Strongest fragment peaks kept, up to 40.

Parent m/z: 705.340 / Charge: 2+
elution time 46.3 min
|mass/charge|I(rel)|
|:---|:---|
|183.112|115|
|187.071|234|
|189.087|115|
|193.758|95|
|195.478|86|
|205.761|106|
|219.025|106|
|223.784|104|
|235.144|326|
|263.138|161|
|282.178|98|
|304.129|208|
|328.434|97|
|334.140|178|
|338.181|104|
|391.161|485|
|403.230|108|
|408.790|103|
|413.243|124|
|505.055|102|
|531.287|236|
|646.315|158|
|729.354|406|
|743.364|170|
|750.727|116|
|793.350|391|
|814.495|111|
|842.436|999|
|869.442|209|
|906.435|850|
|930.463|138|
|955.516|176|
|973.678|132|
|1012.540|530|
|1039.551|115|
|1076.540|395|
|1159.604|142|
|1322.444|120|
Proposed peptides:
1. DAFGILM[Oxidation]DQLDR: firm, 99%
Calculated mass: 1408.6657 Da; Backbone bonds with an ion: 8 of 11; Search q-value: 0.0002; From protein: magnesium chelatase (bchH-3, H2VFJ9); Species: Chlorobaculum tepidum; Observed mass: 1408.665 Da
Peaks accounted for: 187.071 b2; 334.140 b3; 391.161 b4; 403.230 y3; 531.287 y4; 646.315 y5; 729.354 y6-CH4SO; 793.350 y6; 842.436 y7-CH4SO; 906.435 y7; 955.516 y8-CH4SO; 1012.540 y9-CH4SO; 1076.540 y9; 1159.604 y10-CH4SO

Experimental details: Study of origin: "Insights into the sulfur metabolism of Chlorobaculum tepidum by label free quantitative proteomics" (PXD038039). The specimen is from Chlorobaculum tepidum TLS. Sample details: material: extracellular sulfur globules; time: 20 hours post incubation. The peptides result from digestion with trypsin. The fragments were produced by HCD.